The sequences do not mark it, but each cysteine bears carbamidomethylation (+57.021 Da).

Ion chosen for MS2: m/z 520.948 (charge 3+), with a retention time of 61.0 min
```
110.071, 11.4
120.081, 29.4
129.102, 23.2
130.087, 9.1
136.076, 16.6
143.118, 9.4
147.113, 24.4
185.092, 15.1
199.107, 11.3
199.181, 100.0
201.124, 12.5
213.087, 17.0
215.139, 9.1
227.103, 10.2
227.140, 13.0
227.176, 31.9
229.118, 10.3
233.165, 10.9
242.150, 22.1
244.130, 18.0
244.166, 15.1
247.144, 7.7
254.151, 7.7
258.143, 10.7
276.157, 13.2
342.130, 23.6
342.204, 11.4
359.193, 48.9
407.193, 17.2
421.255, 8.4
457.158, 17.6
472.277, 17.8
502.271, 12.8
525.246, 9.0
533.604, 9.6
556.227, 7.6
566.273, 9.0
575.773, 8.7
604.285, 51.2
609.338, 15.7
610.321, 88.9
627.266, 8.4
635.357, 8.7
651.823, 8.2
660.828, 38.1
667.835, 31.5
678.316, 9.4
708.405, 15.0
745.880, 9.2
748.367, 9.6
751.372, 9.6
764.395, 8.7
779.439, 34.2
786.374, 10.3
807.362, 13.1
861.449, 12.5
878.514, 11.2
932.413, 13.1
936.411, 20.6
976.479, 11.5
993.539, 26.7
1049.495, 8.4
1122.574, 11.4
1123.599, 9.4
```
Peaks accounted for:
- 147.113: y1 +K
- 359.193: y3 +PD
- 472.277: y4 +L
- 609.338: y5 +H
- 708.405: y6 +V
- 779.439: y7 +A
- 878.514: y8 +V
- 993.539: y9 +D
- 1122.574: y10 +E
- 610.321: y11 2+ +P
- 667.835: y12 2+ +D
- 227.176: b2 +LL
- 342.204: b3 +D
- 129.102: y1-H2O
- 130.087: y1-NH3
- 244.130: y2-H2O
- 199.181: a2
- 185.092: DP-CO internal
- 199.107: PE-CO internal
- 201.124: LD-CO internal
- 213.087: DP internal
- 227.103: PE internal
- 229.118: LD internal
- 342.130: DPE internal
- 421.255: AVHL internal
- 457.158: DPED internal
- 110.071: imm(H)
ID: LLDPEDVAVHLPDK, probability 99%
Modifications: none
Chemical formula: C70H113N17O23
Matched intensity: 57%
Backbone bonds with an ion: 11 of 13
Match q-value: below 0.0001
Observed mass: 1559.822 Da

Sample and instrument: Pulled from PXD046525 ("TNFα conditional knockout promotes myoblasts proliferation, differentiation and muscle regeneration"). Taxon: Mus musculus. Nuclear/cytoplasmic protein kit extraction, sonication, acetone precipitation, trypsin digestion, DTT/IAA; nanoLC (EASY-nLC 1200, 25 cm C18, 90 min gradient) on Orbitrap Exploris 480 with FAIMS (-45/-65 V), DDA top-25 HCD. The proteins were cleaved with trypsin. MS2 spectra: HCD, acquired on Orbitrap Exploris 480.